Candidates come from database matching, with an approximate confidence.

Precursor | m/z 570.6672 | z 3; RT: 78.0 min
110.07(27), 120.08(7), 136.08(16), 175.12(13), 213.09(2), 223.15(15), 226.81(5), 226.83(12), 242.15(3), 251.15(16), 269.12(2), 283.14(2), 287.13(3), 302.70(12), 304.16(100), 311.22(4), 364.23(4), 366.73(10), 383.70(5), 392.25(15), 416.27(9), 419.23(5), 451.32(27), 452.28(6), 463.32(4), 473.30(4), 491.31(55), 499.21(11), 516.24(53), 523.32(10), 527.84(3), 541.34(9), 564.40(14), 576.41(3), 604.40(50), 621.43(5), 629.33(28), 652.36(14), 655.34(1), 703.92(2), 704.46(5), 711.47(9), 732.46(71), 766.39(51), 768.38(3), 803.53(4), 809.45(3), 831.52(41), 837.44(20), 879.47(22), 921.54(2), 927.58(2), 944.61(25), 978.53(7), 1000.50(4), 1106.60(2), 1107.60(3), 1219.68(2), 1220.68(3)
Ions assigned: 110.07 = imm H | 175.12 = y1 | 213.09 = internal-PD | 223.15 = internal-LH-CO | 242.15 = internal-LQ | 251.15 = internal-LH | 287.13 = y2-NH3 | 304.16 = y2 | 364.23 = internal-LHI | 383.70 = y6 2+ | 392.25 = b1 | 463.32 = a2 | 473.30 = b2-H2O | 491.31 = b2 | 499.21 = y4-NH3 | 516.24 = y4 | 541.34 = b7 2+ | 576.41 = a3 | 604.40 = b3 | 629.33 = y5 | 703.92 = b10 2+ | 704.46 = a4 | 732.46 = b4 | 766.39 = y6 | 803.53 = a5 | 831.52 = b5 | 879.47 = y7 | 927.58 = b6-NH3 | 944.61 = b6 | 978.53 = y8 | 1106.60 = y9 | 1219.68 = y10 | 1220.68 = y10 isotope
Suggested sequence: [+304.2071]-SVLQVLHIPDER
Confidence: 99%
Molecular formula: C70[13C]7H129N19[15N]2O22 | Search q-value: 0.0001
Looks chimeric with: [+304.2071]-FAENAYFIK[+304.2071], 3+, precursor 570.99. Ions: 451.32 = y1 | 523.32 = b2 | 564.40 = y2 | 652.36 = b3 | 711.47 = y3 | 837.44 = b5 | 1000.50 = b6

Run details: Proteins were cut into peptides with trypsin. MS/MS acquired on Orbitrap Fusion Lumos.